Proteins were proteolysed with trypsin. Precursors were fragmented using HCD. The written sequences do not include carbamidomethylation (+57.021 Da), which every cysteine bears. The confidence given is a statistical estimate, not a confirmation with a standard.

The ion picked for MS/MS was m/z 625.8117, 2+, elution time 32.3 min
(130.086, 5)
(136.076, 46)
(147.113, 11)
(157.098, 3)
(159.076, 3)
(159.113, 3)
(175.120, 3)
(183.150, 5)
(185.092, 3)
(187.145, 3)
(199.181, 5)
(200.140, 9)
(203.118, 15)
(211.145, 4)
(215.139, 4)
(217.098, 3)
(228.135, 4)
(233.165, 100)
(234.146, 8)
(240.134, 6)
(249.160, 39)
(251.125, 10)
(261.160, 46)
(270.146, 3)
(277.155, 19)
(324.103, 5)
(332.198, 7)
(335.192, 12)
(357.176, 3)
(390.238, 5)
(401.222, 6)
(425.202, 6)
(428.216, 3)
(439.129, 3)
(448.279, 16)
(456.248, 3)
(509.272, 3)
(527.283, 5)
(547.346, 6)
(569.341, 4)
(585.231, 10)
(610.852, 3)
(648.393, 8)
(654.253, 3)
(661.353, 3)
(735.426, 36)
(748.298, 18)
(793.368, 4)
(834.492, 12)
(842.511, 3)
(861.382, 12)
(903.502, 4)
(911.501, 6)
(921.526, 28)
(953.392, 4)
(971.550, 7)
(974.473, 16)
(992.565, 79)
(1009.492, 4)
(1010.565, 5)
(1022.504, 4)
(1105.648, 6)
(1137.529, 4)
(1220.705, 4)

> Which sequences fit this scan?
LYLLYCYDK - almost certain

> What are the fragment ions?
[(147.11, "y1"), (425.20, "y3"), (585.23, "y4"), (748.30, "y5"), (861.38, "y6"), (974.47, "y7"), (1137.53, "y8"), (277.16, "b2"), (390.24, "b3"), (130.09, "y1-NH3"), (249.16, "a2"), (439.13, "int CYD"), (136.08, "imm(Y)")]
Likely co-fragmented peptide: FNDYNPLVENVAHITK (3+), giving y5 569.34, b5 654.25, y8 911.50, y9 1010.57, y11 1220.71